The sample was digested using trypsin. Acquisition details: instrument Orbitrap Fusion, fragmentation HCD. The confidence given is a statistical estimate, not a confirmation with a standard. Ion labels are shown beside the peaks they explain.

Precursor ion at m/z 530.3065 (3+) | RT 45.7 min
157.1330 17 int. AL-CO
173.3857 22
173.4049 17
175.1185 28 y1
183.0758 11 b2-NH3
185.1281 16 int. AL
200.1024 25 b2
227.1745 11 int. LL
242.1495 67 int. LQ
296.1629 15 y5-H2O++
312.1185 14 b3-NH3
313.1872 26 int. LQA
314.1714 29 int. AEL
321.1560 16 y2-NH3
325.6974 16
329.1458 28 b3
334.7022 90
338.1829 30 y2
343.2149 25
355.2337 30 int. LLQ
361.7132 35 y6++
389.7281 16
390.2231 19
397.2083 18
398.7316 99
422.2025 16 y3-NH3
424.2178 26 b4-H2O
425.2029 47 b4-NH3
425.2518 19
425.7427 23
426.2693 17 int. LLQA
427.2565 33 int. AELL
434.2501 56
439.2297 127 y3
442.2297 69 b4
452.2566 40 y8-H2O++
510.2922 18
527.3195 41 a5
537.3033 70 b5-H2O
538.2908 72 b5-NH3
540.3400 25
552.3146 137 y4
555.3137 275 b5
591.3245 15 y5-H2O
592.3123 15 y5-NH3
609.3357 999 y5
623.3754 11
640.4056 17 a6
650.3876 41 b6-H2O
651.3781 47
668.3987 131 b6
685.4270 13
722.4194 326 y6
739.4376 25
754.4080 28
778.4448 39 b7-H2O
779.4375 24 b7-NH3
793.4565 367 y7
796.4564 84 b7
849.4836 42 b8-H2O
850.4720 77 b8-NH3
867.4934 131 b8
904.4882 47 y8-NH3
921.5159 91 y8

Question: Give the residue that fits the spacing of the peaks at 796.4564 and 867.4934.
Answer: The spacing of 71.0370 matches alanine (A), whose residue mass is 71.0371.

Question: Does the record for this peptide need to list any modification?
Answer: None.

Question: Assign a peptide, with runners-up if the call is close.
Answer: QAELLLQALGLTYR
Confidence: secure
Competing matches: none

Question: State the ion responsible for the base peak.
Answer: At m/z 609.3357 the ion is y5, which denotes the last 5 residues (GLTYR), charge 1+.

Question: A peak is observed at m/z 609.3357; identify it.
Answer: The m/z 609.3357 peak is y5, meaning the last 5 residues (GLTYR), charge 1+.

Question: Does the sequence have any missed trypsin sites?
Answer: There are none.

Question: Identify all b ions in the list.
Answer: b2, b3, b4, b5, b6, b7 and b8.